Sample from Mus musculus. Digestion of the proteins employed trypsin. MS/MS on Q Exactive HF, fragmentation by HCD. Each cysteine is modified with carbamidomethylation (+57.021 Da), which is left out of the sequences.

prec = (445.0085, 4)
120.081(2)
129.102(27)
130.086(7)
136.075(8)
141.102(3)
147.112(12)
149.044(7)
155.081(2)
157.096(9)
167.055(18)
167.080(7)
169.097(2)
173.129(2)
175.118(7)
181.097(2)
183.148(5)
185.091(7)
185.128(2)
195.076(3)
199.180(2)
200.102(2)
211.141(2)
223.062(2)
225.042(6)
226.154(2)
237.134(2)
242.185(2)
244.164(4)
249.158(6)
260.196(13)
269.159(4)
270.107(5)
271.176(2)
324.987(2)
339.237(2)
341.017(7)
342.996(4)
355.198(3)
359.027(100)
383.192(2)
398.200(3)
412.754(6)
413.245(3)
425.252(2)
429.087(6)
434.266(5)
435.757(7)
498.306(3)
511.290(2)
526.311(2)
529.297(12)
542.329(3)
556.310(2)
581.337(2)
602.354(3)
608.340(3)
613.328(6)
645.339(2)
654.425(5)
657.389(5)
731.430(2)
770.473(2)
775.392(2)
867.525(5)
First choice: KKGVEPSPSPIKPGDIK
Certainty: confident, 99%
Runners-up: none
PTMs: none | Calculated mass: 1776.0145 Da | Precursor mass error: -5.4 ppm | Cleavages seen: 9 of 16 | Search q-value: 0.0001 | Protein match: Ubiquitin recognition factor in ER-associated degradation protein 1 (Ufd1, P70362) | Organism: Mus musculus | Observed mass: 1776.005 Da | Order not shown by the fragments: G3-E5, P6-S7, P8-S9, P13-D15
Peak identities:
129.10  b2^2
130.09  y1-NH3
147.11  y1
242.19  y2-H2O
260.20  y2
270.11  PGD internal
339.24  PIK internal
355.20  b7-NH3^2
383.19  GVEP internal
398.20  KPGD internal
434.27  y8^2
511.29  y5-H2O
526.31  y10^2
529.30  y5
542.33  b5
608.34  PIKPGD internal
657.39  y6
770.47  y7
867.53  y8